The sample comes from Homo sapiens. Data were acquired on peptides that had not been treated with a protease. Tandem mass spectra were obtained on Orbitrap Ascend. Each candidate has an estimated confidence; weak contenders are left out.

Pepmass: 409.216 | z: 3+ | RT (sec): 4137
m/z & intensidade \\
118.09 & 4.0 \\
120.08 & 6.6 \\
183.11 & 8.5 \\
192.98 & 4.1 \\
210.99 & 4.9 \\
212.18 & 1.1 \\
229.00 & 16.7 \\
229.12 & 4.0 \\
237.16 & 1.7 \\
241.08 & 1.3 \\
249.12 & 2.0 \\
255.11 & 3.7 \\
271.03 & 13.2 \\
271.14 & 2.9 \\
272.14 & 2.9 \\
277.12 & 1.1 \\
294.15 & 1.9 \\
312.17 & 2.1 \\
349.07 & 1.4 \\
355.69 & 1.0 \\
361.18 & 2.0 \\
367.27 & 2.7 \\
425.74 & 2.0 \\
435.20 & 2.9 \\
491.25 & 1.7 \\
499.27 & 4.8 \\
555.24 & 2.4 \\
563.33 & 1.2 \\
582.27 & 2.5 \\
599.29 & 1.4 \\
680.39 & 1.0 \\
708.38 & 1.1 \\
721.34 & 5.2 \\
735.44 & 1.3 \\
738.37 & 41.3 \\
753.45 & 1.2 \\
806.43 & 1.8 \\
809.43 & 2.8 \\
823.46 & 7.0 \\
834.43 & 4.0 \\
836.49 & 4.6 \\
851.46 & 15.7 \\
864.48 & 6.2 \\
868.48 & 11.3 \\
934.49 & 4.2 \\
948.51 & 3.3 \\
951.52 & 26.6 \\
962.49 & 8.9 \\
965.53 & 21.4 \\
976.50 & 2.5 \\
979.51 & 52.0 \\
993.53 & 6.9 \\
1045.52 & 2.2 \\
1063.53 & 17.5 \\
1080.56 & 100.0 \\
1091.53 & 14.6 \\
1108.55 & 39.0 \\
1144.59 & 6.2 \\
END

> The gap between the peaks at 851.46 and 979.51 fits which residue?
The distance between the peaks is 128.05, which fits the residue mass of glutamine (Q), 128.06.

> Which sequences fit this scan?
1) DRYFRIQEV (0.99)

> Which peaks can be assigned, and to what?
1080.56 → a8
979.51 → b7
738.37 → b5
1108.55 → b8
951.52 → a7
851.46 → b6
1091.53 → b8-NH3
962.49 → b7-NH3
823.46 → a6
120.08 → imm. F
721.34 → b5-NH3
834.43 → b6-NH3
229.12 → y2-H2O
118.09 → y1
255.11 → b2-NH3
272.14 → b2
435.20 → b3
582.27 → b4
361.18 → b5-NH3++

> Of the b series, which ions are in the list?
b2, b3, b4, b5, b6, b7 and b8.